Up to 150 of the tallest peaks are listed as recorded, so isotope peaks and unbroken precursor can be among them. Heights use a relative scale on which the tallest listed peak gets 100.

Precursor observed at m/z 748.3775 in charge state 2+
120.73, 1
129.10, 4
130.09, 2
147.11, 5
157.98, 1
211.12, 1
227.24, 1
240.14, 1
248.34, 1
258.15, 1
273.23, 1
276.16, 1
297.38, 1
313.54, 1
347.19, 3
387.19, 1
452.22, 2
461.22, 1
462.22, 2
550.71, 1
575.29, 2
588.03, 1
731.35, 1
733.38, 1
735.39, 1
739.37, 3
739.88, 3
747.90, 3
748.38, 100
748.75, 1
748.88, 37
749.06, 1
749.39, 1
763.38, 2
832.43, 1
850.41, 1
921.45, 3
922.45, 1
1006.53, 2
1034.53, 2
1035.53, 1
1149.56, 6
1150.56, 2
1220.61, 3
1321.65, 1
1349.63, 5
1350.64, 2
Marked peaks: precursor^2 748.38 | precursor^2+i 748.88 | b11 1149.56 | b13 1349.63 | y1 147.11 | y1-H2O 129.10 | y3 347.19 | b9 921.45 | b12 1220.61 | precursor-NH3^2 739.88 | precursor-H2O^2 739.37 | b7 763.38 | b9-H2O^2 452.22 | y5 575.29 | y4 462.22 | b10 1034.53 | y1-NH3 130.09 | b11+i 1150.56 | a10 1006.53 | b13+i 1350.64 | b10+i 1035.53 | b8 850.41 | a13 1321.65 | y7 733.38 | b9^2 461.22 | y2 276.16 | b9+i 922.45 | y2-H2O 258.15 | b2-NH3 211.12 | internal SAID 387.19
Proposed peptides:
1) ARESGYVSAIDAEK - very strong, 99%
PTMs: none
Molecular formula: C63H102N18O24
Theoretical neutral mass: 1494.7314 Da
Precursor mass error: +6.0 ppm
Matched intensity: 92%
Bonds covered: 7 of 13
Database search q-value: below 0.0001
From protein: Pyrimidine-nucleoside phosphorylase (DEACI_1291, A0A8S0W2D9)
Residues: 340-353
Protein's organism: Acididesulfobacillus acetoxydans
Precursor neutral mass: 1494.740 Da

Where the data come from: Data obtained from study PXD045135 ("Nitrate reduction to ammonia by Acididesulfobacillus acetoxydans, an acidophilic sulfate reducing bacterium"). The sample was taken from Acididesulfobacillus acetoxydans. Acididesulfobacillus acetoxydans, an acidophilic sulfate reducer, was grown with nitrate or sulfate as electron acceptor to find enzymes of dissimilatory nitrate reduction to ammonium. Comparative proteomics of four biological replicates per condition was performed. Sample conditions: strain: DSM 29876; material: cells; medium: anoxic basal medium with glycerol and yeast extract; time: mid-exponential phase; treatment: nitrate as electron acceptor (20 mM nitrate). Peptides were produced with trypsin as the protease. Instrument = Orbitrap Exploris 480; fragmentation = HCD.